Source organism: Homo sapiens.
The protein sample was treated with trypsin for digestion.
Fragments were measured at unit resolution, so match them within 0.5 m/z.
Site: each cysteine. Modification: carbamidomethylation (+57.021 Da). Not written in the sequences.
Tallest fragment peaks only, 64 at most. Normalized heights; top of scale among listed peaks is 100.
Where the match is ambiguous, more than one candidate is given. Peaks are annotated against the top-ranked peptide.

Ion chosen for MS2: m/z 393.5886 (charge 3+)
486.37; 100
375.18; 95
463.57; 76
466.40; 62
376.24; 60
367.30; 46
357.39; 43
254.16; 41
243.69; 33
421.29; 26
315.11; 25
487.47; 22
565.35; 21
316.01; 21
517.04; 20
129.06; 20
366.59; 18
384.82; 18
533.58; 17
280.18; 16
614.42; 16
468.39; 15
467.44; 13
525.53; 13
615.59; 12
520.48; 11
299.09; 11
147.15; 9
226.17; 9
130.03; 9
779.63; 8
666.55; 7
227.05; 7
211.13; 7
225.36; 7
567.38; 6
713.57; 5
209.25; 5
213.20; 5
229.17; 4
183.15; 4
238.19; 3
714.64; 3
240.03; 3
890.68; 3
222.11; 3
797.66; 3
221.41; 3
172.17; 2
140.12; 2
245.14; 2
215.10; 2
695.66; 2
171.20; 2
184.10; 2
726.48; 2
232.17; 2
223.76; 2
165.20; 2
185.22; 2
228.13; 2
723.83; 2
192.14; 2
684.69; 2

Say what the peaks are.
  147.15 y1
  486.37 y4
  243.69 y4^2+
  614.42 y5
  713.57 y6
  357.39 y6^2+
  463.57 y8^2+
  520.48 y9^2+
  140.12 b1
  254.16 b2
  367.30 b3
  466.40 b4
  565.35 b5
  517.04 b9^2+
  129.06 y1-18
  468.39 y4-18
  226.17 a2
  467.44 b4 isotope
  487.47 y4 isotope

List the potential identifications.
[Delta:H(2)C(2)]-LNLVVKPLEK
Estimated confidence: highly likely

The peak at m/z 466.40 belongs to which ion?
The signal at m/z 466.40 is annotated b4: the first 4 residues (LNLV), charge 1+.

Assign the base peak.
m/z 486.37 is identified as y4, representing the last 4 residues (PLEK), charge 1+.

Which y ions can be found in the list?
y1, y4, y5, y6, y8 and y9.

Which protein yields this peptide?
Ubiquitin-like protein 4A (UBL4A, P11441), residues 67 to 76.